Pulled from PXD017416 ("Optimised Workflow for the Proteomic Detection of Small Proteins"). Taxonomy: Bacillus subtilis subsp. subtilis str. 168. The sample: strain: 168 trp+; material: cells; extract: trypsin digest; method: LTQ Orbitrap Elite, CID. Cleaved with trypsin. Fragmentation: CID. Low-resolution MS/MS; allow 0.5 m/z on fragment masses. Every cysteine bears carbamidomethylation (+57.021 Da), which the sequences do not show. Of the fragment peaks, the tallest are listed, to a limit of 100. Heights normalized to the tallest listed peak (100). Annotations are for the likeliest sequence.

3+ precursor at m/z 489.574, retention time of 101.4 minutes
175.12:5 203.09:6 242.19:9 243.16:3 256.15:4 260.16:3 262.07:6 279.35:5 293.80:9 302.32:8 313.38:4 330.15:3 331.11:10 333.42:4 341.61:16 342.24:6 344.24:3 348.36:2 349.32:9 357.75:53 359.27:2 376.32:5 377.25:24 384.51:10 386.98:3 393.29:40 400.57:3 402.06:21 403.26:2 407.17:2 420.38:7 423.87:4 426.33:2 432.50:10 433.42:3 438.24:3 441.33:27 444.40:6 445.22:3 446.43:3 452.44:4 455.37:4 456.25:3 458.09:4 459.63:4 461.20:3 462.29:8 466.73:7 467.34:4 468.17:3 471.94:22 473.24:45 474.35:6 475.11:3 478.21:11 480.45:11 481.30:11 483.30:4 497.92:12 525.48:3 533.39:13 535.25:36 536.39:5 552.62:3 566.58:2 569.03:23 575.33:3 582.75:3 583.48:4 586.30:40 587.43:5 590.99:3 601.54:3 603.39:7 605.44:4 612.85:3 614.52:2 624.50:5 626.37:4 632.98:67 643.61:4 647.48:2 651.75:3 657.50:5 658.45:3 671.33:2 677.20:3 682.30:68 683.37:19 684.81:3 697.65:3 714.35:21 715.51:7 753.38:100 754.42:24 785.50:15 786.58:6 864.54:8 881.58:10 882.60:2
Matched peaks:
m/z 175.12: a2
m/z 203.09: b2
m/z 293.80: b6²⁺
m/z 331.11: b3
m/z 341.61: y5²⁺
m/z 357.75: b7²⁺
m/z 377.25: y6²⁺
m/z 393.29: b8²⁺
m/z 402.06: b4
m/z 441.33: y7²⁺
m/z 473.24: b5
m/z 474.35: b5 M+1
m/z 497.92: y8²⁺
m/z 533.39: y9²⁺
m/z 535.25: y4
m/z 536.39: y4 M+1
m/z 569.03: y10²⁺
m/z 586.30: b6
m/z 587.43: b6 M+1
m/z 632.98: y11²⁺
m/z 682.30: y5
m/z 683.37: y5 M+1
m/z 714.35: b7
m/z 715.51: b7 M+1
m/z 753.38: y6
m/z 754.42: y6 M+1
m/z 785.50: b8
m/z 786.58: b8 M+1
Putative IDs:
#1 AMQAALQAFDSWK (confidence 0.99)
PTMs: none
Molecular formula: C66H99N17O19S
Calculated monoisotopic mass: 1465.7024 Da
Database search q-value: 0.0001
Protein match: 1-pyrroline-5-carboxylate dehydrogenase (rocA, P39634)
Residues: 78-90
Taxon: Bacillus subtilis
Neutral mass: 1465.700 Da
Stretches of unproven order: A1-M2, D10-K13